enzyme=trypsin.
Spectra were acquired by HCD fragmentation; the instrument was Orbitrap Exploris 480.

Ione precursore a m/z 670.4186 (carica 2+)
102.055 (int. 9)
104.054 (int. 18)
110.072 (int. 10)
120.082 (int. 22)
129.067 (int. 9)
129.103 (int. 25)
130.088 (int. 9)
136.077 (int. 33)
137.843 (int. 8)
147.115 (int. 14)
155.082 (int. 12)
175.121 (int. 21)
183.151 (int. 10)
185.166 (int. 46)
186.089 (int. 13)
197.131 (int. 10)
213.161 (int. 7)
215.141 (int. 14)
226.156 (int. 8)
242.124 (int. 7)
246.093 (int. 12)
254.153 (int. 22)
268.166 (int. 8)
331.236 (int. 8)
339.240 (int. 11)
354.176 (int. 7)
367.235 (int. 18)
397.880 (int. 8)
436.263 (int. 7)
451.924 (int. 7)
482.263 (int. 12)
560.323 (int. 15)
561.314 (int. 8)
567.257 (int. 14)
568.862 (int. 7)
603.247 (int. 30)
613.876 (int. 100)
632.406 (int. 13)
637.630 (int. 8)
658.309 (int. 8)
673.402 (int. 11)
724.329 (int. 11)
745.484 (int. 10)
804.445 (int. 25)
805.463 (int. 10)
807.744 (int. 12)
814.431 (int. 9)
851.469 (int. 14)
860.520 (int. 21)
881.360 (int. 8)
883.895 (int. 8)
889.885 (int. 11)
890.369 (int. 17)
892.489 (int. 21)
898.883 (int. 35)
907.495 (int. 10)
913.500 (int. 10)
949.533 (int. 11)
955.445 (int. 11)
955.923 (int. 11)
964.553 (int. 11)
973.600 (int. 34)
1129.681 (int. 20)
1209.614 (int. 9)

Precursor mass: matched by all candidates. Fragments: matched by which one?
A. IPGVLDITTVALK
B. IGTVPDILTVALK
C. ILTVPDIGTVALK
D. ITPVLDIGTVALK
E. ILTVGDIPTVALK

Answer: A
The matched b and y ions number 10 for A, 3 for B, 3 for C, 4 for D and 3 for E.

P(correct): 99%
Assigned peaks: 129.10 is y1-H2O, 130.09 is y1-NH3, 147.12 is y1, 183.15 is a2, 254.15 is internal PGV, 268.17 is b3, 331.24 is y3, 339.24 is a4, 367.24 is b4, 482.26 is internal PGVLD, 613.88 is y12 2+, 632.41 is y6, 745.48 is y7, 860.52 is y8, 973.60 is y9, 1129.68 is y11